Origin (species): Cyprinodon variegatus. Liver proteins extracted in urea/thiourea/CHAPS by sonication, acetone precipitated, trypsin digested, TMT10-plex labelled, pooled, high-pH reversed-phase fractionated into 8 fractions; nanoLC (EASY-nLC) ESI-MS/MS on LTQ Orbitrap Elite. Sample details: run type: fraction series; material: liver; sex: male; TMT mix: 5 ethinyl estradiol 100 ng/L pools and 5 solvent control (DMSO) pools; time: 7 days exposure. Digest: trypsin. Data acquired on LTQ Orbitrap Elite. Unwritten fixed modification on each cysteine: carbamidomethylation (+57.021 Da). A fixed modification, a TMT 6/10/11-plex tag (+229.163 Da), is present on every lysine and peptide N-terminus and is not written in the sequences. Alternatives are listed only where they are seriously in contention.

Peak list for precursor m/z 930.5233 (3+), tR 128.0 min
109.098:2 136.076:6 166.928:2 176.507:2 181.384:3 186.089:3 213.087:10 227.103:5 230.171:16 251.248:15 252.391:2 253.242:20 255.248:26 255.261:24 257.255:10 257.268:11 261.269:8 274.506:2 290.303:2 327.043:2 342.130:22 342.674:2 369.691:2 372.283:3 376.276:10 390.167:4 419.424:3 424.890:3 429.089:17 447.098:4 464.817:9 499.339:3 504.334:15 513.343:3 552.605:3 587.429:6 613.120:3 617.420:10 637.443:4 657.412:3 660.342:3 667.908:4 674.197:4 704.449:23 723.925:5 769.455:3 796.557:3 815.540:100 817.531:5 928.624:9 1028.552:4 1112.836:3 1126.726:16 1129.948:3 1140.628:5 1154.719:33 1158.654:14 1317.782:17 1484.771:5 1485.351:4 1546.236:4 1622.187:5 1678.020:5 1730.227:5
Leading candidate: KIDLPEYQGEPDEISIQK
How sure: almost certain, 99%
Formula: C117[13C]12H208N25[15N]3O39 | Monoisotopic mass: 2788.5467 Da | Error: +0.5 ppm | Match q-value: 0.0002 | Source protein: Inosine triphosphate pyrophosphatase (ITPA, A0A3Q2CCM0) | Organism: Cyprinodon variegatus | Neutral mass: 2788.548 Da | Residues whose order the peaks leave open: I2-D3, Q8-E10, P11-E13
Fragment assignments: 815.540 b3, 1154.719 b6, 704.449 y4, 342.130 EPD internal, 1317.782 b7, 230.171 intact tag, 1126.726 a6, 504.334 y2, 1158.654 y8, 376.276 y1, 213.087 PD internal, 617.420 y3, 928.624 b4, 464.817 b4^2, 136.076 Imm-Y, 587.429 b1, 227.103 PE internal, 817.531 y5, 390.167 PEY internal, 186.089 QG internal, 513.343 b5^2